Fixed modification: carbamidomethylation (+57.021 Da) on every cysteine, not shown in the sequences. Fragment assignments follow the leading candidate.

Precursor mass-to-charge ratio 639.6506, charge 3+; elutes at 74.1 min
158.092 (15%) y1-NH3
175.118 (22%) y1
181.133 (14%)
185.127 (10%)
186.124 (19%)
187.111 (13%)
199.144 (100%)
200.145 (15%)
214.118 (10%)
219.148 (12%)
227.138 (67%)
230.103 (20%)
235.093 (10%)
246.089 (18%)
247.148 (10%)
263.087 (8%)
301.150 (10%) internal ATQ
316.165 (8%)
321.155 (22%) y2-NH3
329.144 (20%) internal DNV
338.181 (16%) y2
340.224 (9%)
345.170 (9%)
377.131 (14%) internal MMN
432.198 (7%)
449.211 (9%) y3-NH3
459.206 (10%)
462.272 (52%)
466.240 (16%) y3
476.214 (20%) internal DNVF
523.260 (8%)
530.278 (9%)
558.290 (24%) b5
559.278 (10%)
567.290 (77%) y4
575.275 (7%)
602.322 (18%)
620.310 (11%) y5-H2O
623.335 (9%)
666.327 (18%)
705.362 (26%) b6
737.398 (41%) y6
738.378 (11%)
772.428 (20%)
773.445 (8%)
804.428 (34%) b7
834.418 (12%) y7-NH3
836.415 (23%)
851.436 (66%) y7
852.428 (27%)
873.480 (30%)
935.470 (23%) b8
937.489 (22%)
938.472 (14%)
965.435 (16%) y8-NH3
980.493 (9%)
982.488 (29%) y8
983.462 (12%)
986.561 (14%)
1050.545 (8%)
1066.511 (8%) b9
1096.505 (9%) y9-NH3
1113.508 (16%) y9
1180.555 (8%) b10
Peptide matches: {"TKDNVFVMMNVATQYR": "99%"}
Modified residues: none | Matched intensity: 45% | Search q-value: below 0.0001 | Source protein: SPFH domain/Band 7 family (SP_2156, A0A0H2US83) | Organism: Streptococcus pneumoniae | Residues whose order the peaks leave open: T1-V5, V11-A12

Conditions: The sample is from Streptococcus pneumoniae TIGR4. Sample details: strain: TIGR4; material: purified 70S ribosome; genotype: wild type; extract: in-gel trypsin digest, three gel slices. The digestion used trypsin. The mass spectrometer used for acquisition was Q Exactive HF.